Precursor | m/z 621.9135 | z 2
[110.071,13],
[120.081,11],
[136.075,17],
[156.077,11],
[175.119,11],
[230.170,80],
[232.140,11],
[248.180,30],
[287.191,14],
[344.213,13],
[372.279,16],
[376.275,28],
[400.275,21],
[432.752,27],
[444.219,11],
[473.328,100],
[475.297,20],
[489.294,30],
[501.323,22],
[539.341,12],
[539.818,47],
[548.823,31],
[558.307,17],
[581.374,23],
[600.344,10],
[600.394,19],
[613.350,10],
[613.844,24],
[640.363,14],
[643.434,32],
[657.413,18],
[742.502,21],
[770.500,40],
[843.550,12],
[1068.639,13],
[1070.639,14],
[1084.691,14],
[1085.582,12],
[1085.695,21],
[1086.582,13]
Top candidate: [TMT6plex]-GLTVGLPK[TMT6plex]
Chance of being right: 99%
Formula: C52[13C]8H105N11[15N]2O14
Calculated mass: 1241.8113 Da
Error: +0.9 ppm
Share of listed intensity explained: 47%
Backbone bonds with an ion: 7 of 7
Neutral mass: 1241.812 Da
Order taken from the database: none
Peak annotations:
[110.071,13] unassigned,
[120.081,11] unassigned,
[136.075,17] unassigned,
[156.077,11] unassigned,
[175.119,11] unassigned,
[230.170,80] intact tag,
[232.140,11] unassigned,
[248.180,30] unassigned,
[287.191,14] b1,
[344.213,13] unassigned,
[372.279,16] a2,
[376.275,28] y1,
[400.275,21] b2,
[432.752,27] unassigned,
[444.219,11] unassigned,
[473.328,100] y2,
[475.297,20] unassigned,
[489.294,30] unassigned,
[501.323,22] b3,
[539.341,12] unassigned,
[539.818,47] unassigned,
[548.823,31] unassigned,
[558.307,17] unassigned,
[581.374,23] unassigned,
[600.344,10] unassigned,
[600.394,19] b4,
[613.350,10] unassigned,
[613.844,24] unassigned,
[640.363,14] unassigned,
[643.434,32] y4,
[657.413,18] b5,
[742.502,21] y5,
[770.500,40] b6,
[843.550,12] y6,
[1068.639,13] unassigned,
[1070.639,14] unassigned,
[1084.691,14] unassigned,
[1085.582,12] unassigned,
[1085.695,21] unassigned,
[1086.582,13] unassigned

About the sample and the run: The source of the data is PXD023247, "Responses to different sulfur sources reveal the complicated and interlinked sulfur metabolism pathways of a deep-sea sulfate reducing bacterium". Sample origin: Oceanidesulfovibrio marinus. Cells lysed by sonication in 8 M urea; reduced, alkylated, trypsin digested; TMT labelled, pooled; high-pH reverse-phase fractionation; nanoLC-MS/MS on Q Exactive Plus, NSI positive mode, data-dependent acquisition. Experimental condition: run type: fraction series; strain: CS1; material: cells. Enzymatic digestion was performed using trypsin. How were the spectra acquired? On Q Exactive Plus, using HCD.